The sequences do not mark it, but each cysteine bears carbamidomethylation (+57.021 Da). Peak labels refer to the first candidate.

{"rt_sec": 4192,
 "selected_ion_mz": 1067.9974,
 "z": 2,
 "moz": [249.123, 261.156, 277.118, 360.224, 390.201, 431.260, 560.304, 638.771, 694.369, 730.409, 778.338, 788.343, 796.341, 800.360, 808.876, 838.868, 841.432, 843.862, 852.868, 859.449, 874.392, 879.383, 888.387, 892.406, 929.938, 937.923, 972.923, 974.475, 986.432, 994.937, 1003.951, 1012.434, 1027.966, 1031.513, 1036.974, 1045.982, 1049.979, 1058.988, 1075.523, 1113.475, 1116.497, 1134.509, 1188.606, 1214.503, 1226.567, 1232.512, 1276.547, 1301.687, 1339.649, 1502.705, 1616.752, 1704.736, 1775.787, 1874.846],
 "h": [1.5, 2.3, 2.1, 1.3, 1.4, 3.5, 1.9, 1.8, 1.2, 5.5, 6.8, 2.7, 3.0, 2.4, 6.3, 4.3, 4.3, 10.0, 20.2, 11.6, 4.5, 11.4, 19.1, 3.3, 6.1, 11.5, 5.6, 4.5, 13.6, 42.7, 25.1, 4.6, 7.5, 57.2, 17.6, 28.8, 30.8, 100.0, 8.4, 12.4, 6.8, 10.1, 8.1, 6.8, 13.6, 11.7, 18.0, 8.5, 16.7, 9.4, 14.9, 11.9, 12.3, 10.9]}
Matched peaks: 249.123: a2, 261.156: y2, 277.118: b2, 360.224: y3, 390.201: b3, 431.260: y4, 560.304: y5, 730.409: y7, 778.338: b6-H2O, 796.341: b6, 800.360: y14-NH3++, 808.876: y14++, 841.432: y8-H2O, 859.449: y8, 892.406: b7-NH3, 929.938: y16++, 1012.434: y9, 1058.988: parent-H2O++, 1113.475: y10, 1226.567: y11, 1276.547: b10, 1339.649: y12, 1502.705: y13, 1616.752: y14, 1704.736: b14, 1775.787: b15, 1874.846: b16
Suggested sequence: EFLENYLLTDEGLEAVNK plus a calcium ion in place of two protons (+37.947 Da), site not determined
Confidence in the match: 90%
Protein: Maltose/maltodextrin-binding periplasmic protein (malE, P0AEX9)
Species: Escherichia coli
Observed mass: 2133.980 Da

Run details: The biological material was derived from Solanum tuberosum. The study examines how the potato immune regulator StBPA1 controls pattern-recognition receptor signalling and resistance to bacterial wilt and late blight. This run is an in vitro kinase assay in which recombinant GST-StBPA was incubated with the MBP-StBAK1 kinase domain, and phosphorylation sites on StBPA were mapped by LC-MS/MS. Experimental condition: material: recombinant protein (GST-StBPA) in vitro kinase reaction; treatment: MBP-StBAK1 kinase domain. Digestion: trypsin. Tandem mass spectra were obtained on Q Exactive.